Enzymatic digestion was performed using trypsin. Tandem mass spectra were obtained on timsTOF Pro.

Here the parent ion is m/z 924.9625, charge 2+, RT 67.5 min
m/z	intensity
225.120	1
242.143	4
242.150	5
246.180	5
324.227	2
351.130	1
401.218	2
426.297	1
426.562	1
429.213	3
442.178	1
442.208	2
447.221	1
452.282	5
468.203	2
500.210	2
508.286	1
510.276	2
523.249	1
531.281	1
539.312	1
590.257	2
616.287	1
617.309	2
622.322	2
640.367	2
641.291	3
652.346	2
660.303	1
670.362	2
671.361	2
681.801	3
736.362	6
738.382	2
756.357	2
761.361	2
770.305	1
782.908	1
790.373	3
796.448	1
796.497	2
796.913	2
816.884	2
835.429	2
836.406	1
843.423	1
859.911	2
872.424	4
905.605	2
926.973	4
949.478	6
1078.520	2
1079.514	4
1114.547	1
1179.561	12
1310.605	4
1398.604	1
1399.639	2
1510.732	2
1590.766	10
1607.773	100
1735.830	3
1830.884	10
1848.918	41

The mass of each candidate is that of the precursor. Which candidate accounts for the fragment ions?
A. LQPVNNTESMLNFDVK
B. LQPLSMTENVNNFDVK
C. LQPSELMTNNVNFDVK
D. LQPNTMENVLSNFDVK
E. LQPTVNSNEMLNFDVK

Final answer: B, LQPLSMTENVNNFDVK. Looking at matched b and y ions, we get 7 for A, 16 for B, 9 for C, 7 for D and 9 for E.

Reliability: high, 99%
Ion assignments: 225.120: b2-NH3, 242.150: b2, 246.180: y2, 452.282: b4, 508.286: y4, 539.312: b5, 622.322: y5, 652.346: b6-H2O, 670.362: b6, 736.362: y6, 835.429: y7, 859.911: y15-NH3^2, 949.478: y8, 1078.520: y9, 1179.561: y10, 1310.605: y11, 1510.732: y13, 1590.766: y14-NH3, 1607.773: y14, 1735.830: y15, 1848.918: parent